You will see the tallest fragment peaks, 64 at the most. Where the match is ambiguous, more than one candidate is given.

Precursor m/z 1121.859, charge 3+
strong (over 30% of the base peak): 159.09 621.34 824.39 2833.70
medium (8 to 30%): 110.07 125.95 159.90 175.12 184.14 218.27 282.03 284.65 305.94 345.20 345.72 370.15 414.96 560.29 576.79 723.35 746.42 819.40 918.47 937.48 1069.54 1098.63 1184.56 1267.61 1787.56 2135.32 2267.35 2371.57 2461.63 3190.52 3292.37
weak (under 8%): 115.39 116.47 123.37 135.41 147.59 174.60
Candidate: [+229.1629]-DTNYTLNTDSLDWALYDHLM[+15.9949]DFLADR, 90%
Modifications: a TMT 6/10/11-plex tag on the N-terminus and oxidation on M20
Monoisotopic mass: 3362.5604 Da
Backbone bonds with an ion: 9 of 25
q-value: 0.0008
Taxon: Homo sapiens
Precursor neutral mass: 3362.555 Da
Residues the ladder does not order: T2-N3, N7-D9, S10-H18, L19-D21, F22-D25
Ions assigned:
b5 824.39
y5 621.34
immonium W 159.09
b6 937.48
b4 723.35
y9-CH4SO 1069.54
b18²⁺ 1184.56
b3 560.29
y1 175.12
b9 1267.61
y7-CH4SO 819.40
b1 345.20
immonium H 110.07

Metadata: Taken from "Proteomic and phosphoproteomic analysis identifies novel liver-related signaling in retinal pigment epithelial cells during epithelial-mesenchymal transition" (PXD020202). The biological source of the sample is Homo sapiens. Sample conditions: strain: hiPSC-derived retinal pigment epithelium (from IMR-90 fibroblast iPSCs); material: cells. Proteins were digested with trypsin. The instrument was Q Exactive. Note that fragments of known charge are reported as if singly charged.